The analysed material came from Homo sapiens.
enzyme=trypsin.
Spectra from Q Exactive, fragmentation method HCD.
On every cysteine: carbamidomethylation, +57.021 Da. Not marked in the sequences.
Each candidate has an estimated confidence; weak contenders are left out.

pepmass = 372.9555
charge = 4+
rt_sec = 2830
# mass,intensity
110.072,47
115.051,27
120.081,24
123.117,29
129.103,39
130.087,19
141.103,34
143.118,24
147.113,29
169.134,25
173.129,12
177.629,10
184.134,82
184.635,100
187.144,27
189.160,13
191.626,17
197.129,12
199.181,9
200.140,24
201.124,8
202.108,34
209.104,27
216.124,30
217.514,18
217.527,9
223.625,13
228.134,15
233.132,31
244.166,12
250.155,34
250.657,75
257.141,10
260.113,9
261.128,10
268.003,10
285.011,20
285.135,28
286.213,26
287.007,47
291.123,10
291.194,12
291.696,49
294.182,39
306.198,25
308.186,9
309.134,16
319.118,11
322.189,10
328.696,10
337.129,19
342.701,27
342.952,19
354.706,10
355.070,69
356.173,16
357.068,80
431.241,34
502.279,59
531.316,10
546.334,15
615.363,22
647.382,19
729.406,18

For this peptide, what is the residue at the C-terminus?
Lysine (K)

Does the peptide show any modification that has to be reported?
Yes, record oxidation on M1 and a diglycine remnant of ubiquitin on K3.

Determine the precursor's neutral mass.
Taking the proton mass 1.00728 off the m/z and then multiplying by 4 gives 1487.793 Da.

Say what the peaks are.
y1 +K 147.113, y2 +F 294.182, y3 +H 431.241, y3++ 216.124, y4 +A 502.279, y5 +I 615.363, y5++ 308.186, y6 +N 729.406, b2 +M(ox)L 261.128, y1-H2O 129.103, y1-NH3 130.087, b2-CH4SO 197.129, a2 233.132, int IAH 322.189, int AHF 356.173, Imm-H 110.072, Imm-F 120.081

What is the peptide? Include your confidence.
M(ox)LK(gg)SGLNIAHFK
Conf.: confident

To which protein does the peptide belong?
Lanosterol 14-alpha demethylase (CYP51A1, Q16850), residues 164 to 175.

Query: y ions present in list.
y1, y2, y3, y4, y5 and y6.

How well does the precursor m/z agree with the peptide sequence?
Calculated m/z: 372.9552; error: +0.7 ppm.